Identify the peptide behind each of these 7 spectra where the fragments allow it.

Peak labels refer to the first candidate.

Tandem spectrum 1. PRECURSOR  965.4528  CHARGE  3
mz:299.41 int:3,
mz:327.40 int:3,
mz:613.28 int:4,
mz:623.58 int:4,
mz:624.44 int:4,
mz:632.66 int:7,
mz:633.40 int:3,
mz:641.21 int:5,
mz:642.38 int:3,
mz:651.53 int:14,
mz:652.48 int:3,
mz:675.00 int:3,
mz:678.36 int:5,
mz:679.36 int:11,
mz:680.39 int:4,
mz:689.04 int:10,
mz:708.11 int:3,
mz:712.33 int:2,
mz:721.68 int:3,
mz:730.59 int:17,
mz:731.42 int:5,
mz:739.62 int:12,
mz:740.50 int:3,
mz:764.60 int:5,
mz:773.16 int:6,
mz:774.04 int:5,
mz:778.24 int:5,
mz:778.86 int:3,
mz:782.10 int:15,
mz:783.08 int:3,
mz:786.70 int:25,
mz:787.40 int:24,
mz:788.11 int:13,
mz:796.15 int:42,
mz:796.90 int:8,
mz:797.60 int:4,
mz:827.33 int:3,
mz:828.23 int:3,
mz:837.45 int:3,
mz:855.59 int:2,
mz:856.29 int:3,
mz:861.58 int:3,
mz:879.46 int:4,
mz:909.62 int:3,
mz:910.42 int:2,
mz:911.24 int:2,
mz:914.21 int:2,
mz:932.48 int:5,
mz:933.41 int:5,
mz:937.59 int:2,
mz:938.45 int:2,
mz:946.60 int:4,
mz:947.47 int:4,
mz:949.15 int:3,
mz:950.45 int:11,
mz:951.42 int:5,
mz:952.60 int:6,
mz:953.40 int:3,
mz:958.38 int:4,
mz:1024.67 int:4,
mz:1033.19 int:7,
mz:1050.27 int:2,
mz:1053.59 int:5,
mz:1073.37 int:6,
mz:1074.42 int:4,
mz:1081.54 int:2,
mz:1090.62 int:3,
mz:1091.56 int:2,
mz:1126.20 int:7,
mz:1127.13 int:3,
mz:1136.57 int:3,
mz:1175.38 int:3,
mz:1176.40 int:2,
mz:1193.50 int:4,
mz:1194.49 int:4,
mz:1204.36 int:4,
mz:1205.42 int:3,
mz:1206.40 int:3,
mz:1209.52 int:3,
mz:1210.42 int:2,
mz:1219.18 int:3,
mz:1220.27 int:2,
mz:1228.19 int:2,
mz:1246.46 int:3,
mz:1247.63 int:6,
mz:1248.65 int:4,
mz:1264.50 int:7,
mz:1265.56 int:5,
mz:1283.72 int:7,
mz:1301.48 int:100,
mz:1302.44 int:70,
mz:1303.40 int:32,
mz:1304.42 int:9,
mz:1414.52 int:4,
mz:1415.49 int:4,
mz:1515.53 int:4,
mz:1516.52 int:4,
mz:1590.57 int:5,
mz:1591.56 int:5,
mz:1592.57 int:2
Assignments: 1073.37: y9; 1204.36: y10 +M; 1301.48: y11 +P; 651.53: y11++; 1414.52: y12 +I; 1515.53: y13 +T; 1090.62: y19++; 1247.63: y22++ +GWA; 641.21: b5; 712.33: b6 +A; 827.33: b7 +D; 1206.40: b10 +KNH; 739.62: b13++ +GLT; 1590.57: b14 +I; 796.15: b14++; 1246.46: b11-NH3; 730.59: b13-H2O++; 689.04: b12++ or y18+++; 786.70: b14-H2O++ or y6; 642.38: b5 isotope; 1074.42: y9 isotope; 1205.42: y10 isotope; 1302.44: y11 isotope; 1415.49: y12 isotope; 1516.52: y13 isotope; 1591.56: b14 isotope
Plausible peptides:
1. YYAGWADKNHGLTIPMDGDYLAYTR picked at isotope +3 (high)
2. YYAGWADKN[Deamidated]HGLTIPMDGDYLAYTR picked at isotope +2 (very low)
PTMs: none; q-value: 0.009

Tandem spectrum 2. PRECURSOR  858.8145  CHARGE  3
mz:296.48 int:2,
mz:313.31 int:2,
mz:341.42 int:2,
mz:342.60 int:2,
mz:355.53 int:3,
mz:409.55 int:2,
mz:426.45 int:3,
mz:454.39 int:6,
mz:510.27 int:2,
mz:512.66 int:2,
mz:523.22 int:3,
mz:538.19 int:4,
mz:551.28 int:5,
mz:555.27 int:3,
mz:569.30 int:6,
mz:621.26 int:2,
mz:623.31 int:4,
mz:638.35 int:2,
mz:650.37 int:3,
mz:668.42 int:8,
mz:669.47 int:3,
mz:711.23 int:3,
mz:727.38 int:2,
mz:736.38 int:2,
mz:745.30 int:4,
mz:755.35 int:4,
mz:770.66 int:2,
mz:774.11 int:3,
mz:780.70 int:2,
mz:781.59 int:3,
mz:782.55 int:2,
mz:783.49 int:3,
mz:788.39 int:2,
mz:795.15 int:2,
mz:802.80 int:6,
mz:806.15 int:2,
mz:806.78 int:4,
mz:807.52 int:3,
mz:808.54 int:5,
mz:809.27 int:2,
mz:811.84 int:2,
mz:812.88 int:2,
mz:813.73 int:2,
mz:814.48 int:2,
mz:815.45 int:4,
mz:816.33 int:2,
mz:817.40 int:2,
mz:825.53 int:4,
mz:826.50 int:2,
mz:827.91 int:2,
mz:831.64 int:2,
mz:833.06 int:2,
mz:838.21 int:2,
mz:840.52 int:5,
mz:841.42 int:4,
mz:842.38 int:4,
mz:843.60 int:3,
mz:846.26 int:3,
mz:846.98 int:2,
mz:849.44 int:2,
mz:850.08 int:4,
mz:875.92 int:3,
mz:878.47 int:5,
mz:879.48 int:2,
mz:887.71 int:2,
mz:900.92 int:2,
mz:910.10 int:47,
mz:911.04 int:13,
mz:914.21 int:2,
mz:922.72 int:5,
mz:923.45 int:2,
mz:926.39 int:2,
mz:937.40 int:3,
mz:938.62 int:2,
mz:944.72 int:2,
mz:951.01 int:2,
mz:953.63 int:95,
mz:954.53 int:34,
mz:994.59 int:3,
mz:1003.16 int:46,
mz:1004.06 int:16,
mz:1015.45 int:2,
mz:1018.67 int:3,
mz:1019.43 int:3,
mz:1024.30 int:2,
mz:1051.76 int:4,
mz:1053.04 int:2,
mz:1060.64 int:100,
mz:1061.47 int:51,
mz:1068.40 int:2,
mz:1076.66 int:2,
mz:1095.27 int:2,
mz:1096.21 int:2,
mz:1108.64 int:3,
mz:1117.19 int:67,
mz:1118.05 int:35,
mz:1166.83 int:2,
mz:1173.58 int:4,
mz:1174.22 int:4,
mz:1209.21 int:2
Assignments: 538.19: y4; 910.10: y16++; 953.63: y17++ +S; 1003.16: y18++ +V; 1060.64: y19++ +D; 1117.19: y20++ +L; 454.39: b5; 668.42: b7 +DV; 755.35: b8 +S; 1018.67: b20++; 878.47: y7-H2O; 551.28: b6-H2O; 650.37: b7-H2O; 669.47: b7 isotope; 879.48: y7-H2O isotope
Plausible peptides:
1. VGALLDVSPVSDIIGIKDKDTYVR picked at isotope +1 (very high)
PTMs: none; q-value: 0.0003

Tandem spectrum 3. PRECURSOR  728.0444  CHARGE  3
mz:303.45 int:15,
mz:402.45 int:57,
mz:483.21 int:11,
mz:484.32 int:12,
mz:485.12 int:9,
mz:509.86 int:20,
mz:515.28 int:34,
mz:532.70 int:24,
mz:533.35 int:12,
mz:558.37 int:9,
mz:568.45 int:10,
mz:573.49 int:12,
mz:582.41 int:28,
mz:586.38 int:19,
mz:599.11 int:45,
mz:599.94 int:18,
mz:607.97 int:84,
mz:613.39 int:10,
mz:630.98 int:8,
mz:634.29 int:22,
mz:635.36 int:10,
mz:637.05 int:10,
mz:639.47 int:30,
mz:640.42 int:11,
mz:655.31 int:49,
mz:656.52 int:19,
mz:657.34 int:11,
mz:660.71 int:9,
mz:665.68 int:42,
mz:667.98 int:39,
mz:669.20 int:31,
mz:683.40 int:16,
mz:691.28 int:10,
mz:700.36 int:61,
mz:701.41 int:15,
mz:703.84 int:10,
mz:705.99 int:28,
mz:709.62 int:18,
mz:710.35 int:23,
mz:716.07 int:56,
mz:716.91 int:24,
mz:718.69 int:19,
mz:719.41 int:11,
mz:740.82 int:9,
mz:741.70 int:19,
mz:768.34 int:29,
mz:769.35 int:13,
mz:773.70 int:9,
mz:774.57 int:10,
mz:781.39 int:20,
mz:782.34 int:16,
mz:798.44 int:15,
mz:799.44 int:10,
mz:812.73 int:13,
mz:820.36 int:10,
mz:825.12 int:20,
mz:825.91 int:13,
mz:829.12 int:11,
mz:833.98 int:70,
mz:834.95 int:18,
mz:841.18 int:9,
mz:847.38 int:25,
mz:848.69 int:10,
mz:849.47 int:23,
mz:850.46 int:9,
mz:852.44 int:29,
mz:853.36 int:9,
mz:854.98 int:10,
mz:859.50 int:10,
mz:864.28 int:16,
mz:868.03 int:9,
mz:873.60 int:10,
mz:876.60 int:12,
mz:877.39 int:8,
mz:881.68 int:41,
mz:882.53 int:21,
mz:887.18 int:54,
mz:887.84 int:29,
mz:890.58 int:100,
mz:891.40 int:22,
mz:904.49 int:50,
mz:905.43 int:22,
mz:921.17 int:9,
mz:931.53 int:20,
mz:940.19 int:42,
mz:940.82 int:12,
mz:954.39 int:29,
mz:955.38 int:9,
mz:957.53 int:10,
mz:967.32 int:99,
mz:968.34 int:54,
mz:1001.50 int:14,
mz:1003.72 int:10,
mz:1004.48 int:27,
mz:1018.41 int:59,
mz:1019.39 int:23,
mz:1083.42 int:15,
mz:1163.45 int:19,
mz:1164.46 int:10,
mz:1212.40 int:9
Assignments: 515.28: y4; 586.38: y5 +A; 700.36: y6 +N; 847.38: y7 +F; 904.49: y8 +G; 1018.41: y9 +N; 509.86: y9++; 607.97: y11++ +PV; 665.68: y12++ +D; 774.57: y14++ +FA; 634.29: b5; 781.39: b6 +F; 852.44: b7 +A; 967.32: b8 +D; 484.32: b8++; 532.70: b9++ +P; 1163.45: b10 +V; 582.41: b10++; 639.47: b11++ +N; 667.98: b12++ +G; 798.44: b14++ +FN; 833.98: b15++ +A; 890.58: b16++ +I; 940.19: b17++ +V; 635.36: b5 isotope; 701.41: y6 isotope; 853.36: b7 isotope; 905.43: y8 isotope; 968.34: b8 isotope; 1019.39: y9 isotope; 1164.46: b10 isotope
Plausible peptides:
1. RTVNYFADPVNGFNAIVQR picked at isotope +1 (very high)
PTMs: none; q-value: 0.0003

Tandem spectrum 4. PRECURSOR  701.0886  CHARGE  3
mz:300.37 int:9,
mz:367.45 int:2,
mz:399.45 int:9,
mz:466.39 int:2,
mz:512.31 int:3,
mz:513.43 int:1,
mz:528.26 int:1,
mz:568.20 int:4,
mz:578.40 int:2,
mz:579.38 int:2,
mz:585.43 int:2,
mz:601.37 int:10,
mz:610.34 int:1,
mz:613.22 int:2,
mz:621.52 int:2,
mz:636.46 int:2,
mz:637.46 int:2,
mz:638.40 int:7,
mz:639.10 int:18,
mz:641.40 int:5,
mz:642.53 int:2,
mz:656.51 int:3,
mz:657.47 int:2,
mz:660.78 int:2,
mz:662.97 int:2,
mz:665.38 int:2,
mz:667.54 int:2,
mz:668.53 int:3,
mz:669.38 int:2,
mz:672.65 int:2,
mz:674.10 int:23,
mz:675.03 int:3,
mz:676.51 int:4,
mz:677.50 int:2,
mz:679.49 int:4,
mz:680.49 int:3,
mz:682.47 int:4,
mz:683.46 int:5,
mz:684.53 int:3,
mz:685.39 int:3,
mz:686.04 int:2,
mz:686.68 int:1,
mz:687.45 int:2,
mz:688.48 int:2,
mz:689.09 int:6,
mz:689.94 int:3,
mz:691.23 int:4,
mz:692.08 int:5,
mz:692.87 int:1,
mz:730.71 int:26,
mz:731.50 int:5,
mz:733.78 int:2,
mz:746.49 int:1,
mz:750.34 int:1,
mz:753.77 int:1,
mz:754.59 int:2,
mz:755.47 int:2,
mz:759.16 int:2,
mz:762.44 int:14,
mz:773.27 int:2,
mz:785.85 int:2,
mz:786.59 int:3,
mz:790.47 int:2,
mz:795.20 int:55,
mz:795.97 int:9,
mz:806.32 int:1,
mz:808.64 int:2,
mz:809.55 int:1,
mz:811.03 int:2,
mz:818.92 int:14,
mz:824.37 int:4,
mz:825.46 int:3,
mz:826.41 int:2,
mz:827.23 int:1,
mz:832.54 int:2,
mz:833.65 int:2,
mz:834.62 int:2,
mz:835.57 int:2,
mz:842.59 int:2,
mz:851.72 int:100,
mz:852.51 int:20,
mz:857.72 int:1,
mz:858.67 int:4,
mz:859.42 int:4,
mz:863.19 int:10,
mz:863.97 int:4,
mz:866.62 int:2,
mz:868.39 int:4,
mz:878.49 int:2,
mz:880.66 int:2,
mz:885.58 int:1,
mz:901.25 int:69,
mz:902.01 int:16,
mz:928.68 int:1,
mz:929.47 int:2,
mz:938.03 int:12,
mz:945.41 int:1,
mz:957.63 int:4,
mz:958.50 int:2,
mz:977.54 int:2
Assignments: 674.10: y12++; 730.71: y13++ +I; 795.20: y14++ +E; 851.72: y15++ +I; 901.25: y16++ +V; 601.37: y16+++; 300.37: b3 +DAI; 641.40: b6 +VIE; 754.59: b7 +I; 399.45: b4 or y3-NH3; 642.53: b6 isotope
Plausible peptides:
1. DAIVIEIAPHSLLQAILKR picked at isotope +1 (very high)
PTMs: none; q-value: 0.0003

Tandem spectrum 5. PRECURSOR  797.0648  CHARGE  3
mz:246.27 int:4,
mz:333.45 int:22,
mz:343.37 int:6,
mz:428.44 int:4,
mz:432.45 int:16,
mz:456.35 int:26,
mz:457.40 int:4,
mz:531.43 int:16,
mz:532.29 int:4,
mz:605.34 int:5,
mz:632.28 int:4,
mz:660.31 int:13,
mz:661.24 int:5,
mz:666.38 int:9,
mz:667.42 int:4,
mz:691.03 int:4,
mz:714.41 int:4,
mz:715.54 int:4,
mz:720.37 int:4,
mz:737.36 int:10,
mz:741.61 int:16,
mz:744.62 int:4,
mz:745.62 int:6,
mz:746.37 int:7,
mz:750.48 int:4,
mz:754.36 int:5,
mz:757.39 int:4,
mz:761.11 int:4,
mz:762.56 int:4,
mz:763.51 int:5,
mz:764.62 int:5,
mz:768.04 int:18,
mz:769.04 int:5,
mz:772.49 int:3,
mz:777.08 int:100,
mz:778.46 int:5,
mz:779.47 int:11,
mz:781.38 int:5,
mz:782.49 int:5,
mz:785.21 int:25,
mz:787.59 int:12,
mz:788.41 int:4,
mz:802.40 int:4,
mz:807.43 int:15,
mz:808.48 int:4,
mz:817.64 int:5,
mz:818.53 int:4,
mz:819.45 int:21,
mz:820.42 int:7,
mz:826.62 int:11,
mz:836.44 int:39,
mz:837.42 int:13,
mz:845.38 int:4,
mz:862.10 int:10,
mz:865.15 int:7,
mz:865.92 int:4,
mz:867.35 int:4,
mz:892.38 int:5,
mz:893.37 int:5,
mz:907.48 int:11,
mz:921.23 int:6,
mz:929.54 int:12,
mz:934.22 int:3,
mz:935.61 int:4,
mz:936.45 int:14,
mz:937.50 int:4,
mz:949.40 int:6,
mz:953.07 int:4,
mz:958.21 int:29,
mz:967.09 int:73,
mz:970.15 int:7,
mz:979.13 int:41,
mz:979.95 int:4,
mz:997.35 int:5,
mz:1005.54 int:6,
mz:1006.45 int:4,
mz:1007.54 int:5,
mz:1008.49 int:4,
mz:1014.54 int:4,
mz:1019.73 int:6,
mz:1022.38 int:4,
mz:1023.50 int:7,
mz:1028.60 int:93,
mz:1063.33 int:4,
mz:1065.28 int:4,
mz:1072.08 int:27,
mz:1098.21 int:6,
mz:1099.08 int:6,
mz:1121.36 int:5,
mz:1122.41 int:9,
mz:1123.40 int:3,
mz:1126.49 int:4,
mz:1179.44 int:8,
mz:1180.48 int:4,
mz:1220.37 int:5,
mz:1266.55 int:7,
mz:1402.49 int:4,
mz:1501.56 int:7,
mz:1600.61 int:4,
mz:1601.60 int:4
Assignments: 246.27: y2 +AR; 531.43: y5 +VVS; 660.31: y6 +E; 807.43: y7 +F; 936.45: y8 +E; 1122.41: y10 +GE; 741.61: y14++; 777.08: y15++ +A; 826.62: y16++ +V; 862.10: y17++ +A; 967.09: y19++ +PI; 1023.50: y20++ +I; 456.35: b4; 666.38: b6 +PI; 737.36: b7 +A; 836.44: b8 +V; 907.48: b9 +A; 605.34: b12++ +TNS; 929.54: b18++; 979.13: b19++ +V; 1028.60: b20++ +V; 768.04: y15-H2O++; 958.21: y19-H2O++; 720.37: b7-NH3; 819.45: b8-NH3; 457.40: b4 isotope; 532.29: y5 isotope; 661.24: y6 isotope; 667.42: b6 isotope; 820.42: b8-NH3 isotope; 837.42: b8 isotope; 937.50: y8 isotope; 1123.40: y10 isotope
Plausible peptides:
1. NNNIPIAVATNSGGEEFEVVSAR picked at isotope +1 (very high)
PTMs: none; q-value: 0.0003

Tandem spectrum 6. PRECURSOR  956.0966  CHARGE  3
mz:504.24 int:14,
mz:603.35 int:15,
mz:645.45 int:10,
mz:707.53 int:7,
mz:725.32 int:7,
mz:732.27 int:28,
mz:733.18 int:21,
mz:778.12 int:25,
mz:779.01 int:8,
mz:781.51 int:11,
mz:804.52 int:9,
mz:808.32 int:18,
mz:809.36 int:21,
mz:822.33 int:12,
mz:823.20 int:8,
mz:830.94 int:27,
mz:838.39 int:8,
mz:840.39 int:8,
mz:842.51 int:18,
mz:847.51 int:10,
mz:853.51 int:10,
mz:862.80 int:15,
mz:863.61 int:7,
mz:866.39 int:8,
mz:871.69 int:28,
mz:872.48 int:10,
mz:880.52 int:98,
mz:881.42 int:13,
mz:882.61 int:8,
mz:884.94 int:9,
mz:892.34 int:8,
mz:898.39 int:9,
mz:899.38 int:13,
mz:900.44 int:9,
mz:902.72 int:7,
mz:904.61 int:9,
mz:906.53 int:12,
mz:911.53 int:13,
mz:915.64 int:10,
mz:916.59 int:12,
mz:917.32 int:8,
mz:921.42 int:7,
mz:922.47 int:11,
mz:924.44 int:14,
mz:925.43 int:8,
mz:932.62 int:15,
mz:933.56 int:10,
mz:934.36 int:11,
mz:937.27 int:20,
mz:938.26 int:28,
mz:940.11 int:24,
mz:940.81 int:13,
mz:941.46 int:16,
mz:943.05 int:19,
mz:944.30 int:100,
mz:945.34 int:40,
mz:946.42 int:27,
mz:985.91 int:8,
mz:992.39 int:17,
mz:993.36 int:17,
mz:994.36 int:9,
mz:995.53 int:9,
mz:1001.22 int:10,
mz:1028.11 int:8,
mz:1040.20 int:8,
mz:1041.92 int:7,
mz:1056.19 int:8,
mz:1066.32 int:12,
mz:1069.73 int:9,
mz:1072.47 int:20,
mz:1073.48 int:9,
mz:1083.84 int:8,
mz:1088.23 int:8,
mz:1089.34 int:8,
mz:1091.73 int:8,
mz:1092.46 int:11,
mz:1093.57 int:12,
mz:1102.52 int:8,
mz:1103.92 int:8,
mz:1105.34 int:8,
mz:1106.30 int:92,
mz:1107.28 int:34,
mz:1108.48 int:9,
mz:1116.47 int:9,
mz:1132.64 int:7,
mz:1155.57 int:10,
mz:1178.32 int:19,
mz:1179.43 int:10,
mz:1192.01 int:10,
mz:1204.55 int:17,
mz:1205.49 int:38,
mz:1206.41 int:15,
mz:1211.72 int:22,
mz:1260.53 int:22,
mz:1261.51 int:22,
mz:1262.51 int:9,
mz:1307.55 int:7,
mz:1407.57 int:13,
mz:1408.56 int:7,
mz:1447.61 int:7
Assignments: 1106.30: y12; 1205.49: y13 +V; 781.51: b13++; 830.94: b14++ +V; 992.39: y11-NH3; 880.52: b15++ or y10; 1107.28: y12 isotope; 1206.41: y13 isotope
Plausible peptides:
1. TC[Methylthio]DIKDPSQNINWVVPEGGGGPAYNGM picked at isotope +1 (moderate)
2. TC[Methylthio]DIKDPSQNINWVVPEGGGGPAYN[Deamidated]GM (very low)

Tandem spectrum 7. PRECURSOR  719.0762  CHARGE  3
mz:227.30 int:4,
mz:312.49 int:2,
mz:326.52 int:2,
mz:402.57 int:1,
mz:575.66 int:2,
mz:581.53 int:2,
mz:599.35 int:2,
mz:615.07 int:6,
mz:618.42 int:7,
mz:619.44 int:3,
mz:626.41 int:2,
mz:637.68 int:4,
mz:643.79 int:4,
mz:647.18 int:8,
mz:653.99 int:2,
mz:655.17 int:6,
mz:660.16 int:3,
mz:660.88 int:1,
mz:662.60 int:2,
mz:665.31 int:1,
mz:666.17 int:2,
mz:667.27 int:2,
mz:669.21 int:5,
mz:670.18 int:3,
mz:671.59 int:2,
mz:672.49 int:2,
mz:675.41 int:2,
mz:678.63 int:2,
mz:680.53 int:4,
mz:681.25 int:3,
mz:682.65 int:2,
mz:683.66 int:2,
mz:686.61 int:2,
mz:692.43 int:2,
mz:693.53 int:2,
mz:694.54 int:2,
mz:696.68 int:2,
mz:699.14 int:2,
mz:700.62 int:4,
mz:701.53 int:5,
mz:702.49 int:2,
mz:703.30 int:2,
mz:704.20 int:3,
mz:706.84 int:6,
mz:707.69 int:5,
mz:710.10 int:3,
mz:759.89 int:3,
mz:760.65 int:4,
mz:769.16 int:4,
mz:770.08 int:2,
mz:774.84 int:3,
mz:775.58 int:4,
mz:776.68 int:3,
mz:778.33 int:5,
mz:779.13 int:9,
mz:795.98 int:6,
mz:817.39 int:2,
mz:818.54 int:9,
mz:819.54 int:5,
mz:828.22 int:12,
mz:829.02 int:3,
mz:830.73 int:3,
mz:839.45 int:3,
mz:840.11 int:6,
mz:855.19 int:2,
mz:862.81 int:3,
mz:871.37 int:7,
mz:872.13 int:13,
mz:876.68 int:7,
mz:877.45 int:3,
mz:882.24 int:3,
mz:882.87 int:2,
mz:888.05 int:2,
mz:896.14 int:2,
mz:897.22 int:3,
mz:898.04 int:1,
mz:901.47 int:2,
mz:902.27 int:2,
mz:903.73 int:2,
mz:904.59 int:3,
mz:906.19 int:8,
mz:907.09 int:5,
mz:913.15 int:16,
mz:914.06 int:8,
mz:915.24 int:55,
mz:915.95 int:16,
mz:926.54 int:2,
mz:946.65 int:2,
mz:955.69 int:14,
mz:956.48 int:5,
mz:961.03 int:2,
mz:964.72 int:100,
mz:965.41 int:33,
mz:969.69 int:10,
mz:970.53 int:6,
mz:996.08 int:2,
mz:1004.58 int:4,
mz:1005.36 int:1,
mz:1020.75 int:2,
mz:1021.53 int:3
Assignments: 618.42: y6; 818.54: y8 +TV; 828.22: y15++; 915.24: y17++ +SS; 964.72: y18++ +V; 227.30: b2 +LL; 906.19: y17-H2O++; 619.44: y6 isotope; 819.54: y8 isotope
Plausible peptides:
1. LLVSSVDVLHSWTVPAFGVK picked at isotope +1 (very high)
PTMs: none; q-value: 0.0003

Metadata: Species sampled: Bemisia tabaci. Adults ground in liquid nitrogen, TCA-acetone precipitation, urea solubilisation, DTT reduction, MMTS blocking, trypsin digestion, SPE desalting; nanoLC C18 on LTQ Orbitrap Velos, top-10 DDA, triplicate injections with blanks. Conditions of this sample: material: whole adult insects; medium: cotton seedlings. Digest: trypsin. The spectra were recorded on LTQ Orbitrap Velos. MS2 resolution: low (0.5 m/z tolerance).